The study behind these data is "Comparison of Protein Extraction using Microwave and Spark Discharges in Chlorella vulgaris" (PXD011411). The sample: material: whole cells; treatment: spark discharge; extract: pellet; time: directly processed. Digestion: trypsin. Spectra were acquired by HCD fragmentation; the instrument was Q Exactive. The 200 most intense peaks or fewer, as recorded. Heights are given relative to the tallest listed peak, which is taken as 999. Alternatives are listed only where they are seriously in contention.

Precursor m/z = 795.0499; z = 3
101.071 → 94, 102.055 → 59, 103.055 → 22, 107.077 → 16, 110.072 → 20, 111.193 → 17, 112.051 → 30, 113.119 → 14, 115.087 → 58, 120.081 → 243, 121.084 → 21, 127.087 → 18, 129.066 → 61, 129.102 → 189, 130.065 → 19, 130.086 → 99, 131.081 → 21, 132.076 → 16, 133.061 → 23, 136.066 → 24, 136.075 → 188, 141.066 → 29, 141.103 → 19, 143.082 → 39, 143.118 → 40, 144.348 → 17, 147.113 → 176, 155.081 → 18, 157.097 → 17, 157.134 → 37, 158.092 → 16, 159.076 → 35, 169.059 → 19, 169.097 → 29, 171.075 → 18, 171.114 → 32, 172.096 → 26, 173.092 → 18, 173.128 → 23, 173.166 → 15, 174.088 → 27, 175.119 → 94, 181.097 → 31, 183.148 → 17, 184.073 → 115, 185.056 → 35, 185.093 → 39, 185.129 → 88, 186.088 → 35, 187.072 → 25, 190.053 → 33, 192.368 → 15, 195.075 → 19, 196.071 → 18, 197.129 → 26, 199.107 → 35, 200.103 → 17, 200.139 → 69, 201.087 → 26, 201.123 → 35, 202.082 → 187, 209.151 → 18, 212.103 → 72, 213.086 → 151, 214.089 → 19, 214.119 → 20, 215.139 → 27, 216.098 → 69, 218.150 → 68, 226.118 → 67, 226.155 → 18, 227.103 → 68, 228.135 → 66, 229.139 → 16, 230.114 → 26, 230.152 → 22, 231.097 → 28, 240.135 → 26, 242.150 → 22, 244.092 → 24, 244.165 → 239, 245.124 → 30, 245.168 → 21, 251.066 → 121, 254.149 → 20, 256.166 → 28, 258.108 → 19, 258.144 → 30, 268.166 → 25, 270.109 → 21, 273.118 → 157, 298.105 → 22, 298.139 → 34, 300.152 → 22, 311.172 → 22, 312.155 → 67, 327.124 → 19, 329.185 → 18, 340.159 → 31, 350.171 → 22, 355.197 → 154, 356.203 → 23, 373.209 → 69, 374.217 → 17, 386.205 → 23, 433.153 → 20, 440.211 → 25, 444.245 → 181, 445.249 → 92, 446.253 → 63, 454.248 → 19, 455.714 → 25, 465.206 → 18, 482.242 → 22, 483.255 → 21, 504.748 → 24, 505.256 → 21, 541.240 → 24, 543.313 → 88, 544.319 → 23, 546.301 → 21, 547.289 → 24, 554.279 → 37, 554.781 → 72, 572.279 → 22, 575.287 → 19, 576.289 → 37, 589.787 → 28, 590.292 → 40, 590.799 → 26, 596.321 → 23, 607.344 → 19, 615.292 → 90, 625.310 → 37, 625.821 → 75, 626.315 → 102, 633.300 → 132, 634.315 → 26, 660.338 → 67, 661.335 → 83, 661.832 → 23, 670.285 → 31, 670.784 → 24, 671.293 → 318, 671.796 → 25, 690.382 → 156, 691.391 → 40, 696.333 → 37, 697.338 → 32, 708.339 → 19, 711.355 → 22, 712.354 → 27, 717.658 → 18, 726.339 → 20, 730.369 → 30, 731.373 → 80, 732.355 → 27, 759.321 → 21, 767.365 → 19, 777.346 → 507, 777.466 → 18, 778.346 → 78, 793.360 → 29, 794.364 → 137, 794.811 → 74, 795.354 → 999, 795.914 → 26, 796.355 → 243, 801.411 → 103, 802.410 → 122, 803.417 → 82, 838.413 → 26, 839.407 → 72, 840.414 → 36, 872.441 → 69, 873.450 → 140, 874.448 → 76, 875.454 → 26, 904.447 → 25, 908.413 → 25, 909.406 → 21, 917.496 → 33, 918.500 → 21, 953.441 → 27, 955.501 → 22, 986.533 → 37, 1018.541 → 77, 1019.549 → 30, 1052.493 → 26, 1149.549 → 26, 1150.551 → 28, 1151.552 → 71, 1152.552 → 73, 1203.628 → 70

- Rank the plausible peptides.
  NSALGFTESDSAGQTNIFAVEPK (firm)

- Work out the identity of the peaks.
  101.071 immonium Q | 102.055 immonium E | 120.081 immonium F | 121.084 immonium F M+1 | 129.102 y1-H2O | 130.086 y1-NH3 | 147.113 y1 | 174.088 a2 | 184.073 b2-H2O | 185.056 b2-NH3 | 202.082 b2 | 216.098 SAG internal | 226.155 y2-H2O | 242.150 ALG internal | 244.165 y2 | 245.124 a3 | 245.168 y2 M+1 | 273.118 b3 | 300.152 AVE internal | 355.197 y3-H2O | 356.203 y3-H2O M+1 | 373.209 y3 | 386.205 b4 | 433.153 TESD internal | 543.313 y5 | 544.319 y5 M+1 | 572.279 b6-H2O | 590.292 b6 | 690.382 y6 | 691.391 y6 M+1 | 1203.628 y11